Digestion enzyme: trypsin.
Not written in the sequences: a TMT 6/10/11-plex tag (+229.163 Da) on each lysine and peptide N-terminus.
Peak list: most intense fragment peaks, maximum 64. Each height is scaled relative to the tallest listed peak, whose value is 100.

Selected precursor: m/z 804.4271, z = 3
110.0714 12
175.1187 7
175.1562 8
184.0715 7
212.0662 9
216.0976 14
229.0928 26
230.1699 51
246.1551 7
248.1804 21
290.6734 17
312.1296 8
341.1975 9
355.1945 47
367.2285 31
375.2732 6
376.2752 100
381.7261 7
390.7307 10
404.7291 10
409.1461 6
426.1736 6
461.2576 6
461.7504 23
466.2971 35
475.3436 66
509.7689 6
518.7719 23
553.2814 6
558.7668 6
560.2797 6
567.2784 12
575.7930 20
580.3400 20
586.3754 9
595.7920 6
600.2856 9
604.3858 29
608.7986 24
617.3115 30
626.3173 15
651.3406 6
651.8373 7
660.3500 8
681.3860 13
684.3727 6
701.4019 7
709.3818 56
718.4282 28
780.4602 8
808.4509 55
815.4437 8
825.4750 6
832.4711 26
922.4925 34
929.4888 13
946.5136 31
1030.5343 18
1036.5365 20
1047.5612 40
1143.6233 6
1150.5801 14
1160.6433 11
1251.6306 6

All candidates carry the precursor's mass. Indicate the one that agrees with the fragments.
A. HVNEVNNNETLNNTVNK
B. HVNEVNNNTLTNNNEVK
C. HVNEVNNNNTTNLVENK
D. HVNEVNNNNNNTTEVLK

Candidate B, HVNEVNNNTLTNNNEVK. The b and y ions that match come to 15 for A, 24 for B, 16 for C and 15 for D.

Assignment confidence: 0.99
Annotation: Imm-H = 110.0714, NT internal = 216.0976, NN internal = 229.0928, intact tag = 230.1699, b3++ = 290.6734, b4++ = 355.1945, b1 = 367.2285, y1 = 376.2752, b5++ = 404.7291, b6++ = 461.7504, b2 = 466.2971, y2 = 475.3436, b7-H2O++ = 509.7689, b7++ = 518.7719, b8-NH3++ = 567.2784, b8++ = 575.7930, b3 = 580.3400, y3-H2O = 586.3754, y3 = 604.3858, b9-H2O++ = 617.3115, b9++ = 626.3173, a4 = 681.3860, y4-NH3 = 701.4019, b4 = 709.3818, y4 = 718.4282, a5 = 780.4602, b5 = 808.4509, y5-NH3 = 815.4437, y5 = 832.4711, b6 = 922.4925, y6-NH3 = 929.4888, y6 = 946.5136, y7-NH3 = 1030.5343, b7 = 1036.5365, y7 = 1047.5612, y8-NH3 = 1143.6233, b8 = 1150.5801, y8 = 1160.6433, b9 = 1251.6306